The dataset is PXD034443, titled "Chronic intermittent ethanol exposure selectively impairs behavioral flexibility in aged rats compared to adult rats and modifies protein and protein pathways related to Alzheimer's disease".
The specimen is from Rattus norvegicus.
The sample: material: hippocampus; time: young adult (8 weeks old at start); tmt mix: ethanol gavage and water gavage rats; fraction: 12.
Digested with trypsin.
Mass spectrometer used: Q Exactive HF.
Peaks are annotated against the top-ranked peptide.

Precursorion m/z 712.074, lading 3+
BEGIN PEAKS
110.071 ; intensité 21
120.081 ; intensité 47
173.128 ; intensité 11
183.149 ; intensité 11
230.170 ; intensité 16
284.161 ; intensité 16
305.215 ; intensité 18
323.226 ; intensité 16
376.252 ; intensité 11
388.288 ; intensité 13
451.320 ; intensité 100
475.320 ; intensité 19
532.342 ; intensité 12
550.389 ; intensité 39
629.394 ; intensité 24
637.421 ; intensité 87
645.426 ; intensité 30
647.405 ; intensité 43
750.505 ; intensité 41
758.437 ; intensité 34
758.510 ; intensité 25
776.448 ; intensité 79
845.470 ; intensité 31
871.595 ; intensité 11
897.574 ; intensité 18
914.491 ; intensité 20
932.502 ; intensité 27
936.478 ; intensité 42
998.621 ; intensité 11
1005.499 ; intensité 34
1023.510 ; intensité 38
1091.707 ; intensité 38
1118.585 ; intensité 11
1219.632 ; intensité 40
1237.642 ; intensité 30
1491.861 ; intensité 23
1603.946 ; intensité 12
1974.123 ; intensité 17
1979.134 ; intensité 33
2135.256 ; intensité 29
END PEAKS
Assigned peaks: [(451.320, "y1"), (550.389, "y2"), (637.421, "y3"), (750.505, "y4"), (897.574, "y5"), (998.621, "y6"), (376.252, "b1"), (475.320, "b2"), (647.405, "b4"), (776.448, "b5"), (936.478, "b6"), (1023.510, "b7"), (1237.642, "b9"), (629.394, "b4-H2O"), (758.437, "b5-H2O"), (1005.499, "b7-H2O"), (1118.585, "b8-H2O"), (1219.632, "b9-H2O"), (120.081, "Imm-F"), (305.215, "intact tag")]
Candidate: [+304.2071]-AVATEC[+57.0215]SLTFLSVK[+304.2071] (prob. 0.99)
Elemental formula: C83[13C]14H162N18[15N]4O28S
Explained intensity: 65%
Backbone bonds with an ion: 12 of 13
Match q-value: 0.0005
Protein match: Peroxisomal ATPase PEX6 (Pex6, P54777)
Order not shown by the fragments: A3-T4